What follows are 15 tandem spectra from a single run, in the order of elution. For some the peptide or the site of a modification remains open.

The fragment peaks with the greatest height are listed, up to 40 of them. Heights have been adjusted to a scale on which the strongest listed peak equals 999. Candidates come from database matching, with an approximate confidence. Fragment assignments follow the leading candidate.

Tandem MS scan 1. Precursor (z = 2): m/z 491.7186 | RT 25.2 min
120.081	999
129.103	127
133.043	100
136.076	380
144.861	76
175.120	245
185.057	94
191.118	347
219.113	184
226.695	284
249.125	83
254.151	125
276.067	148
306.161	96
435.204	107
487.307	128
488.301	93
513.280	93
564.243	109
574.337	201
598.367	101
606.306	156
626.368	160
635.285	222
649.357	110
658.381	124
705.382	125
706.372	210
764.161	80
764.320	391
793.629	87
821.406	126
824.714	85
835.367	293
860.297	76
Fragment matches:
120.08,imm. F
764.32,y6
191.12,a2
835.37,y7
175.12,y1
635.29,y5
219.11,b2
564.24,y4
435.20,y3
306.16,y2
ID: FAEAEEMR, high, 99%

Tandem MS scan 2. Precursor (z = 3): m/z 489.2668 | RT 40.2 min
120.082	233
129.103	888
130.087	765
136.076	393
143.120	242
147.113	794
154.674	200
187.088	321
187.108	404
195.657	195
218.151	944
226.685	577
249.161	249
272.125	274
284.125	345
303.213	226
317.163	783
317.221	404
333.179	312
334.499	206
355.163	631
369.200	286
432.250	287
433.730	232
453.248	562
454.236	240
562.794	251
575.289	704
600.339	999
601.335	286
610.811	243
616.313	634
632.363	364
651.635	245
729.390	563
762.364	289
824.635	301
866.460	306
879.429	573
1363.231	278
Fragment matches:
600.34,y6
129.10,y1-H2O
147.11,y1
130.09,y1-NH3
575.29,b10++
616.31,b5
355.16,internal PADA
729.39,b6
453.25,b4
317.22,y3
136.08,imm. Y
284.13,internal PAD
866.46,b7
432.25,y4
369.20,y7++
562.79,y10-NH3++
610.81,b11++
433.73,b7++
ID: QT(-h2o)IQYIHPADAVK, low, 50%; or anything else, low, 50%

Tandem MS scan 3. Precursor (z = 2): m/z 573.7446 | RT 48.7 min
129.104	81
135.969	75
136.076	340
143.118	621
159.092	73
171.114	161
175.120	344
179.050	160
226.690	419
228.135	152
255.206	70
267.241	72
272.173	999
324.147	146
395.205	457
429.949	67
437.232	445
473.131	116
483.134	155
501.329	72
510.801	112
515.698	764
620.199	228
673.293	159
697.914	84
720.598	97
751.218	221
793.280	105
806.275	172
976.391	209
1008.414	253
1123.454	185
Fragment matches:
143.12,a2
437.23,internal IWH
620.20,y5
976.39,y8
806.28,y6
171.11,b2
179.05,y1
483.13,y4
228.14,b3
159.09,imm. W
ID: AVGIWHC(cam)GSC(cam), high, 99%

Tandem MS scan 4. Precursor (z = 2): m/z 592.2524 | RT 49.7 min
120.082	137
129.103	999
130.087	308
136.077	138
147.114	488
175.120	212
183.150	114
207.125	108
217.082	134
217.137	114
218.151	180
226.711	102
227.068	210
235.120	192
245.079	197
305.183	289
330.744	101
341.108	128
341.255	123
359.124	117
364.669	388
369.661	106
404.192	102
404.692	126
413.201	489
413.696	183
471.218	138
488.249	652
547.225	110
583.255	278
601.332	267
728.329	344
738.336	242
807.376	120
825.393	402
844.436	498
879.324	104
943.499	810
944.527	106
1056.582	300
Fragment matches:
129.10,y1-H2O
413.20,y8++
147.11,y1
825.39,y8
364.67,y7++
728.33,y7
130.09,y1-NH3
305.18,y3
583.26,precursor-H2O++
227.07,b2-H2O
245.08,b2
235.12,internal PH
218.15,y2
217.08,a2
341.11,b3-H2O
404.69,y8-NH3++
807.38,y8-H2O
359.12,b3
207.13,internal PH-CO
879.32,b8
404.19,y8-H2O++
ID: EDNPHGNDSAK, high, 99%

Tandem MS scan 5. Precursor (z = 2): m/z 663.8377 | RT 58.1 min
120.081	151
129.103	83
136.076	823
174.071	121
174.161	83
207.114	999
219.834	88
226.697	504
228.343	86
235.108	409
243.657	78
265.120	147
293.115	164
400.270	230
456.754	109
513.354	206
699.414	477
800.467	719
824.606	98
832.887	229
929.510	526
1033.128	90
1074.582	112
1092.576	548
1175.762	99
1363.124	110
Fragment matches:
207.11,a2
136.08,imm. Y
800.47,y7
1092.58,y9
929.51,y8
699.41,y6
235.11,b2
400.27,y3
513.35,y4
293.12,internal YE
120.08,imm. F
265.12,internal YE-CO
129.10,y1-H2O
ID: SFYETGEIPRK, high, 99%

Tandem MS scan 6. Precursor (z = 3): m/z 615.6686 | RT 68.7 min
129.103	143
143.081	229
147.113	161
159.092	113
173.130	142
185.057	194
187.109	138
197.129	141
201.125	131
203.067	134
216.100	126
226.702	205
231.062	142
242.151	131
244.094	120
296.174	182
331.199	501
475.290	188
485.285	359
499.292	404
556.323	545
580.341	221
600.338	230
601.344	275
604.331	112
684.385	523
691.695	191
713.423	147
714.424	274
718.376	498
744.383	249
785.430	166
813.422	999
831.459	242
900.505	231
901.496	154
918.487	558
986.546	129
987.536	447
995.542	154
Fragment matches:
813.42,b7
918.49,y8
556.32,b5
684.39,b6
718.38,y6
485.29,b4
831.46,y7
475.29,y4
785.43,a7
147.11,y1
129.10,y1-H2O
173.13,internal SL-CO
242.15,internal QI
201.13,internal SL
216.10,internal QS
244.09,internal NE
604.33,y5
ID: RQSLAQELSLNESQIK as its M+1 isotope, high, 99%

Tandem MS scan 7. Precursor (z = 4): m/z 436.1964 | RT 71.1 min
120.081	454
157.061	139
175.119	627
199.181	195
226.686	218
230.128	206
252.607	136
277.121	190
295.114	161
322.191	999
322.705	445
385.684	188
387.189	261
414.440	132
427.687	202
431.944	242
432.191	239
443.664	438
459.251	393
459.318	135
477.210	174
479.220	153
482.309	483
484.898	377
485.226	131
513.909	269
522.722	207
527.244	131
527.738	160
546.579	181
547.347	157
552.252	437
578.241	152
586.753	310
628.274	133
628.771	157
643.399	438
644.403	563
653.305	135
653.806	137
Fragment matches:
322.19,y2
175.12,y1
120.08,imm. F
552.25,y13+++
459.25,y3
484.90,y11+++
513.91,y12+++
431.94,precursor-NH3++++
432.19,precursor-NH3++++ isotope
230.13,y3++
385.68,y12++++
653.81,y10++ isotope
653.31,y10++
414.44,y13++++
ID: SDSFENPVLQQHFR with a calcium ion in place of two protons (+37.947 Da); the site is not settled, fairly high, 90%

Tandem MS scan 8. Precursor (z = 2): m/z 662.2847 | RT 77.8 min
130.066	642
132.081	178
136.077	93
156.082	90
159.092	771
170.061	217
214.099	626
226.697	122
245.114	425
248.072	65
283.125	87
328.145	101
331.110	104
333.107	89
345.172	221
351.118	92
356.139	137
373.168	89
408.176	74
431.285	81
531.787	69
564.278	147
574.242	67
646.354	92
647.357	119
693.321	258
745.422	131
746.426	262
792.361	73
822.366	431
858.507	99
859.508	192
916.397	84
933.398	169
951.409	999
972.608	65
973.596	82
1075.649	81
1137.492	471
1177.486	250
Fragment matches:
951.41,y7
159.09,imm. W
1137.49,y8
822.37,y6
245.11,y2
693.32,y5
345.17,a2
933.40,y7-H2O
564.28,y4
136.08,imm. Y
373.17,b2
916.40,b6
408.18,y3
ID: WWEEERYPE, high, 99%

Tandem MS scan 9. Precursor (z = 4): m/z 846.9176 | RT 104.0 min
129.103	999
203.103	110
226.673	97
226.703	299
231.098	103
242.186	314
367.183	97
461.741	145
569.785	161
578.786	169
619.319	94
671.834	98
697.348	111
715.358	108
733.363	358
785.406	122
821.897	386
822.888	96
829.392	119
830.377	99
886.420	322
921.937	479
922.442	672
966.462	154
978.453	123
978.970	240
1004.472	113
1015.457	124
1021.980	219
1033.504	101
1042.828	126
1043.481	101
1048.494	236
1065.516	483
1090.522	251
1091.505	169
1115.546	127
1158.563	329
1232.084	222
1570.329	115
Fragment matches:
922.44,y18++ isotope
1065.52,y21++
921.94,y18++
733.36,y6
1158.56,y23++
886.42,y17++
242.19,b2
1090.52,y10
1048.49,y31+++
1232.08,y24++
1021.98,y20++
578.79,b11++
569.79,b11-H2O++
461.74,b9++
785.41,b8
829.39,y7-H2O
1004.47,b20++
697.35,b7-NH3
203.10,internal TE-CO
715.36,b14++
231.10,internal TE
1033.50,y9
830.38,y7-NH3
671.83,b13++
367.18,y6++
619.32,b12-H2O++
ID: LKTEQGGAHFSVSSLAEGSVTSVGSVNPAENFR, carrying a sodium ion in place of a proton (+21.982 Da) at an undetermined site, low, 40%; or anything else, low, 60%

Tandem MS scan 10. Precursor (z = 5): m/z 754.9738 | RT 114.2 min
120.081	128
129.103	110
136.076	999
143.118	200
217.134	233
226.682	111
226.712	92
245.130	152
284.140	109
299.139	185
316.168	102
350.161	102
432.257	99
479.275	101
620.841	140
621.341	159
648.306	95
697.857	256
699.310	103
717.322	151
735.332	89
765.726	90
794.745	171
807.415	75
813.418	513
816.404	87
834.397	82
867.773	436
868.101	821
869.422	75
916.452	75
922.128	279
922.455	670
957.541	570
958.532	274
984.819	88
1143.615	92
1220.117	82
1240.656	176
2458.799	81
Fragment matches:
136.08,imm. Y
868.10,y22+++ isotope
922.46,y23+++ isotope
957.54,y8
813.42,y21+++
867.77,y22+++
922.13,y23+++
217.13,internal PF-CO
143.12,a2
1240.66,y10
621.34,y10++ isotope
245.13,internal PF
620.84,y10++
120.08,imm. F
284.14,internal PW
316.17,internal PFA
479.28,y8++
432.26,y3
648.31,internal PYGSDK
1143.62,y9
ID: GIPFASASSSVYYGSYSRPYGSDKPWPSLLDKER as its M+3 isotope, low, 60%; or anything else, low, 40%

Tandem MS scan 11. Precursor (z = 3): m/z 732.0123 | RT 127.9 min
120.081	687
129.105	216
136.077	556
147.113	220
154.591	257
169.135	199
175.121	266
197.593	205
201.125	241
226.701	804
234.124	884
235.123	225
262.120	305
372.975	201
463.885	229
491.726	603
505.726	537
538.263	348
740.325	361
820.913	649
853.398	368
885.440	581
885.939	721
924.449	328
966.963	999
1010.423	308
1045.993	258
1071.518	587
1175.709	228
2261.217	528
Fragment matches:
966.96,y16++
234.12,a2
885.94,y15++ isotope
120.08,imm. F
1071.52,y9
885.44,y15++
136.08,imm. Y
505.73,b8++
853.40,y7
740.33,y6
538.26,y4
924.45,y8
1010.42,b8
262.12,b2
175.12,y1
201.13,internal LS
ID: NFYELSPHIFALSDEAYR with a sodium ion in place of a proton (+21.982 Da) (unlocalised), fairly high, 90%

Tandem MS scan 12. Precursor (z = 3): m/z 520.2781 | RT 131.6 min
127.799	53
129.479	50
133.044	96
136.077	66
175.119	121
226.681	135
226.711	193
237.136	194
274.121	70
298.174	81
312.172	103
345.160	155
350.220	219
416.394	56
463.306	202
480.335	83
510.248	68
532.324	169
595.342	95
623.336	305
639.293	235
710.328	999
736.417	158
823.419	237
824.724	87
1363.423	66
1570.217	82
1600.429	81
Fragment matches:
710.33,y6
623.34,b5
823.42,y7
639.29,y5
350.22,b3
463.31,b4
237.14,b2
736.42,b6
175.12,y1
312.17,b5++
133.04,imm. C(cam)
595.34,a5
274.12,internal LC(cam)
136.08,imm. Y
ID: VHLLC(cam)LLAN(-nh3)GFYR, medium, 70%; or anything else, very low, 30%

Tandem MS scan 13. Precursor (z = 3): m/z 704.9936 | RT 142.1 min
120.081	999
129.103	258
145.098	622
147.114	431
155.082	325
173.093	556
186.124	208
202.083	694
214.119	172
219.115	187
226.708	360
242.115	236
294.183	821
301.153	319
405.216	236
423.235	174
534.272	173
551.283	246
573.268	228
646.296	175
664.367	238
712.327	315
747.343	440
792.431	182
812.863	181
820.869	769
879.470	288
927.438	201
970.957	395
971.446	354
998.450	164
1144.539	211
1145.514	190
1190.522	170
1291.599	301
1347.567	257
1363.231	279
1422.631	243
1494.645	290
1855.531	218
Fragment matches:
120.08,imm. F
294.18,y2
820.87,y13++
202.08,internal SN
145.10,a2
173.09,b2
747.34,y12++
147.11,y1
970.96,y16++
155.08,b2-H2O
301.15,internal SNV
1291.60,y10
879.47,y7
129.10,y1-H2O
551.28,y4
1422.63,y11
664.37,y5
405.22,y3-H2O
242.12,b3-H2O
1144.54,y9
186.12,internal NV-CO
927.44,y15++
219.12,internal FA
792.43,y6
646.30,y10++
214.12,internal NV
ID: ATSNVFAMFDQSQIQEFK, carrying a sodium ion in place of a proton (+21.982 Da) at an undetermined site, fairly high, 90%

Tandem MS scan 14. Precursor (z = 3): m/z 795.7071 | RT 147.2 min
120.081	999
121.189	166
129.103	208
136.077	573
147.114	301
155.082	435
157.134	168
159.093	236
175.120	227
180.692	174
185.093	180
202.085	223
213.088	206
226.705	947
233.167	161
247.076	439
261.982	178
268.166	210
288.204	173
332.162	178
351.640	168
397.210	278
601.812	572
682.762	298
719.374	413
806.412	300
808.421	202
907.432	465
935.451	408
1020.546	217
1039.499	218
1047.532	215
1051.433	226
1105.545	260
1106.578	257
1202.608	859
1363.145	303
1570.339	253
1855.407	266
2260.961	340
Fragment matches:
120.08,imm. F
1202.61,y11
601.81,y11++
247.08,b2
719.37,y6
935.45,y8
147.11,y1
806.41,y7
397.21,internal PGIE
1105.55,y10
268.17,internal IPG
129.10,y1-H2O
332.16,internal SPF
ID: MDVGFTMSNSIPGIESPFEQAK, fairly high, 90%

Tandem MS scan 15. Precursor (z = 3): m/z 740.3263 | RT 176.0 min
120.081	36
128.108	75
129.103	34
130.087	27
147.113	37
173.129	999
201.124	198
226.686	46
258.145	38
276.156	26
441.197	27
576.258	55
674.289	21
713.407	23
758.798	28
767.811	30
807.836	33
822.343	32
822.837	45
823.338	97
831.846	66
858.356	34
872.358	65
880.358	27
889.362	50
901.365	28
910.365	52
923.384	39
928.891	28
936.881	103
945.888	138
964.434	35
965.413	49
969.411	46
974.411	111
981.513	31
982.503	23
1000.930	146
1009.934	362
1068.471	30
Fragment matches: none
ID: not identified

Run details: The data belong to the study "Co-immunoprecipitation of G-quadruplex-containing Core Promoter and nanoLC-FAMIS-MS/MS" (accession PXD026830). Sample origin: Homo sapiens. Sample conditions: strain: HEK293T; material: nuclear extract; extract: pull-down with biotinylated G4-containing core promoter DNA; treatment: vehicle (DMSO). Proteolysis: trypsin. Peptides were fragmented with HCD and the spectra were recorded on Orbitrap Exploris 480.